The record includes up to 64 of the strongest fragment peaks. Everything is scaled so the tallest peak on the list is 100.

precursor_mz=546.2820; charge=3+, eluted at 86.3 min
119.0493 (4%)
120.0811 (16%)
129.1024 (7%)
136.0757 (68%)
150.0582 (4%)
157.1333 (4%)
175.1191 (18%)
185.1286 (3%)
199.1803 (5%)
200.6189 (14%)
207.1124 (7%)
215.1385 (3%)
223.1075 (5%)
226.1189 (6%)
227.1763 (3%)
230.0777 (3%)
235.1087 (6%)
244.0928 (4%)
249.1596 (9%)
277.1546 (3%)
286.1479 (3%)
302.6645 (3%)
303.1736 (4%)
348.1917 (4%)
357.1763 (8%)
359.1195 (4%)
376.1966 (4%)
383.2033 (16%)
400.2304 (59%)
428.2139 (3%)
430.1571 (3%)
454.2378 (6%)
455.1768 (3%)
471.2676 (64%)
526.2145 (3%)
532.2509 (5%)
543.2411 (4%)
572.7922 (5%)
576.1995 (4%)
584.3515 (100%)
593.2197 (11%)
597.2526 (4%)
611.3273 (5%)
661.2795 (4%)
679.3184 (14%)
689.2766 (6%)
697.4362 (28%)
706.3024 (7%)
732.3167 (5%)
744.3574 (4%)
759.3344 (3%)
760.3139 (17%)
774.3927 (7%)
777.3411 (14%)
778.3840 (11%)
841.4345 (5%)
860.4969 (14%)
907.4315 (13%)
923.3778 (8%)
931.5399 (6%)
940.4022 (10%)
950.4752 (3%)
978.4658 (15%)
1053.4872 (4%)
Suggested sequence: YADNELAYILAPQR
Estimated confidence: 99%
Calculated mass: 1635.8257 Da | Explained intensity: 78% | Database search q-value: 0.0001 | Precursor neutral mass: 1635.824 Da
Peaks accounted for: 136.0757 imm(Y); 157.1333 internal-LA-CO; 175.1191 y1; 185.1286 internal-LA; 199.1803 internal-IL-CO; 200.6189 y3²⁺; 207.1124 a2; 226.1189 internal-PQ; 227.1763 internal-IL; 230.0777 internal-DN; 235.1087 b2; 244.0928 internal-NE; 249.1596 internal-YI-CO; 277.1546 internal-YI; 286.1479 y2-NH3; 303.1736 y2; 348.1917 internal-LAY; 357.1763 internal-NEL; 359.1195 internal-DNE; 383.2033 y3-NH3; 400.2304 y3; 428.2139 internal-NELA; 430.1571 internal-ADNE; 454.2378 y4-NH3; 471.2676 y4; 576.1995 b5-NH3; 584.3515 y5; 593.2197 b5; 689.2766 b6-NH3; 697.4362 y6; 706.3024 b6; 759.3344 b7-H2O; 760.3139 b7-NH3; 777.3411 b7; 860.4969 y7; 923.3778 b8-NH3; 931.5399 y8; 940.4022 b8; 1053.4872 b9

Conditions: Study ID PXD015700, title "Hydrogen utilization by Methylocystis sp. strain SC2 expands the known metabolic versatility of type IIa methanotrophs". Sample organism: Methylocystis hydrogenophila. Experimental condition: strain: SC2; material: cells. Digest: trypsin. For these measurements the instrument was Q Exactive.